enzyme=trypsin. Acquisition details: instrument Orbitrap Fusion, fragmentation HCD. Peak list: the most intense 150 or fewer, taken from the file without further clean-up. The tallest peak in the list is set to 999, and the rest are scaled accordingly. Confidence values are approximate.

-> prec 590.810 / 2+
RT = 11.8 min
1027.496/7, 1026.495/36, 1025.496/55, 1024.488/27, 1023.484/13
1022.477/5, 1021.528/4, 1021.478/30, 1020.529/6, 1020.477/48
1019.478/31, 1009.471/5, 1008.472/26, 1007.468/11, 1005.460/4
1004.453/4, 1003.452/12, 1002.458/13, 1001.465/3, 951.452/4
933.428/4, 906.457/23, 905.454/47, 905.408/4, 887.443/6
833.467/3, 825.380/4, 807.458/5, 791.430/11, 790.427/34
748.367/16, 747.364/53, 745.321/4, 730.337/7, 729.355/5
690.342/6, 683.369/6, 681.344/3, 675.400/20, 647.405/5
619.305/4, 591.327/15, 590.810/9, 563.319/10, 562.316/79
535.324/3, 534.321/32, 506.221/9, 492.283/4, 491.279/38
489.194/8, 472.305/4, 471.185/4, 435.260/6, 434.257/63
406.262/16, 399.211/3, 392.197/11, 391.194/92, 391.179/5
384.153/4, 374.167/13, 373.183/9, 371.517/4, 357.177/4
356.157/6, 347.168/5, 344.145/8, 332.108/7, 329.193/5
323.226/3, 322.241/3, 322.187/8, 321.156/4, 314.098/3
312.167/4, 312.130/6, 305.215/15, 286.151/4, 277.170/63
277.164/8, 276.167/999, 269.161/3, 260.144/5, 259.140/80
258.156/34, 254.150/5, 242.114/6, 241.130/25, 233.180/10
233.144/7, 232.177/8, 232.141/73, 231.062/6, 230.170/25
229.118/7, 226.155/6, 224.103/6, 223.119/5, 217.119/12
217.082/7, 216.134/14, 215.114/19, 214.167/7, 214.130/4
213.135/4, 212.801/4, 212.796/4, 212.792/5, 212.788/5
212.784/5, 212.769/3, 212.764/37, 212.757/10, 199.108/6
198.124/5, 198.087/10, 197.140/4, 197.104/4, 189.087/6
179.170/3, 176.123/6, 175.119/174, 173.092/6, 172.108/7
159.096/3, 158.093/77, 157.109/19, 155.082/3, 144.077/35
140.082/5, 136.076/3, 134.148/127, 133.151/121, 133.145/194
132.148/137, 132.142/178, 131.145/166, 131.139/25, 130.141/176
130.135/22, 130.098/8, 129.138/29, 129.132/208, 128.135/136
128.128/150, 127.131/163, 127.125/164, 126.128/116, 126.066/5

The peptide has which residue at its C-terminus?
The residue is arginine (R).

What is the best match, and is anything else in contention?
1) [+304.2071]-EGALDDTR - 99%

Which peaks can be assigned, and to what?
y1 175.119
y2 276.167
y3 391.194
y4 506.221
y5 619.305
y6 690.342
y7 747.364
b1 434.257
b2 491.279
b3 562.316
b4 675.400
b5 790.427
b6 905.454
y1-H2O 157.109
y1-NH3 158.093
y2-H2O 258.156
y2-NH3 259.140
y3-H2O 373.183
y3-NH3 374.167
y4-NH3 489.194
y7-H2O 729.355
y7-NH3 730.337
b6-H2O 887.443
a1 406.262
a3 534.321
a4 647.405
p++ 590.810
int. DT-CO 189.087
int. DT 217.082
int. LD 229.118
int. DD 231.062
int. DDT-H2O 314.098
int. DDT 332.108
int. LDD 344.145
int. GALD 357.177
tag ion 305.215
reporter ion 126.128
reporter ion 127.125
reporter ion 127.131
reporter ion 128.128
reporter ion 128.135
reporter ion 129.132
reporter ion 129.138
reporter ion 130.135
reporter ion 130.141
reporter ion 131.139
reporter ion 131.145
reporter ion 132.142
reporter ion 132.148
reporter ion 133.145
reporter ion 133.151
reporter ion 134.148
y1-NH3 isotope 159.096
y1 isotope 176.123
y2-NH3 isotope 260.144
y2 isotope 277.170
y3 isotope 392.197
b1 isotope 435.260
b2 isotope 492.283
a3 isotope 535.324
b3 isotope 563.319
y7 isotope 748.367
b5 isotope 791.430
b6 isotope 906.457